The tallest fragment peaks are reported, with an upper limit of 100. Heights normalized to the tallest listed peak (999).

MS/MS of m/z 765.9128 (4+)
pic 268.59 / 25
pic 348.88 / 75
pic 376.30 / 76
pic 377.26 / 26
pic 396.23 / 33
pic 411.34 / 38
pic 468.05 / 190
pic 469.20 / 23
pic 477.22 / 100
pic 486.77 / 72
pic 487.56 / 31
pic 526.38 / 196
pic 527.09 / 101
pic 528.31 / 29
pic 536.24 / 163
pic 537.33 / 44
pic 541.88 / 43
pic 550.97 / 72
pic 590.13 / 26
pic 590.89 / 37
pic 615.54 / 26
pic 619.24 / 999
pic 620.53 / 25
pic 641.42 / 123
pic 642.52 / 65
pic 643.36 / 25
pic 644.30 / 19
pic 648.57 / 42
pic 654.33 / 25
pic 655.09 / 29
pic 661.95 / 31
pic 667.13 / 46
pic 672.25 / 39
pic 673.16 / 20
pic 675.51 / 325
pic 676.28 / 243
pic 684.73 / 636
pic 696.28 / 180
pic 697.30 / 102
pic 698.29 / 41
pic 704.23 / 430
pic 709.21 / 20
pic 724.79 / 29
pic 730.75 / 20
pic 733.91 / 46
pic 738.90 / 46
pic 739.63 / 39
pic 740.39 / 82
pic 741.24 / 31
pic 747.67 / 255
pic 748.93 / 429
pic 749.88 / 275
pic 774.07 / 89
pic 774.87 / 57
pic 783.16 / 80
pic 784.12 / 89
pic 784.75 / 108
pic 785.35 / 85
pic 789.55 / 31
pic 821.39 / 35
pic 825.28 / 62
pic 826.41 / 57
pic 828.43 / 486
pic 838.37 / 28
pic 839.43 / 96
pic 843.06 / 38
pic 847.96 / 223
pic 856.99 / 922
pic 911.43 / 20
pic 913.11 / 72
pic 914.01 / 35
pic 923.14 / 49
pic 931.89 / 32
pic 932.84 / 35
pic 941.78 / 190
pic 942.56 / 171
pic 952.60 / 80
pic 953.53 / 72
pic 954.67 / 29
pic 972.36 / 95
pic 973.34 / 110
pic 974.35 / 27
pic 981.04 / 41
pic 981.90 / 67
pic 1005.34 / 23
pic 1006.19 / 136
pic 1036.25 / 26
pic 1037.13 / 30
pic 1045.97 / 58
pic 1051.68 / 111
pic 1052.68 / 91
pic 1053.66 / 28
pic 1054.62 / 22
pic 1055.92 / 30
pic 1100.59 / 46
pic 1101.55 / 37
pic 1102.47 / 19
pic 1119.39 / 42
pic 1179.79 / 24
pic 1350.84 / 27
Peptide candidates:
1. (tmt)-LANLPTLVQGLGSAEPAVQFEC(cam)C(cam)K(tmt): 99%
PTMs: a TMT 6/10/11-plex tag on the N-terminus, carbamidomethylation on C22, carbamidomethylation on C23 and a TMT 6/10/11-plex tag on K24
Formula: C129[13C]8H224N32[15N]2O40S2
Precursor error: +1.0 ppm
Bond coverage: 17 of 23
Peak assignments: 376.30 is y1 | 377.26 is y1+i | 396.23 is b2-H2O | 526.38 is b8^2 | 536.24 is y2 | 537.33 is y2+i | 641.42 is b4 | 642.52 is b4+i | 675.51 is b11^2 | 684.73 is y9^2 | 696.28 is y3 | 697.30 is y3+i | 704.23 is b12^2 | 747.67 is b13^2 | 748.93 is y10^2 | 774.07 is b14-H2O^2 | 783.16 is b14^2 | 784.75 is y11^2 | 825.28 is y4 | 839.43 is b6 | 913.11 is y14^2 | 941.78 is y15^2 | 952.60 is b7 | 972.36 is y5 | 1051.68 is b8 | 1052.68 is b8+i | 1100.59 is y6 | 1101.55 is y6+i | 1179.79 is b9

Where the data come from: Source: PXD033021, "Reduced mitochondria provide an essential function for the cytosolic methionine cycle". Species sampled: Paratrimastix pyriformis. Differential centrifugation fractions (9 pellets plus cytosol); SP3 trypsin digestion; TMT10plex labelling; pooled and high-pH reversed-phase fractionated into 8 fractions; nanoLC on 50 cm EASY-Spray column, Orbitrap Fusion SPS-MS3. The sample: material: cells; tmt channels: differential centrifugation subcellular fractions (LOPIT). The digesting enzyme was trypsin. The instrument in this experiment was Orbitrap Fusion; ions were fragmented by CID. Low-resolution MS/MS; allow 0.5 m/z on fragment masses.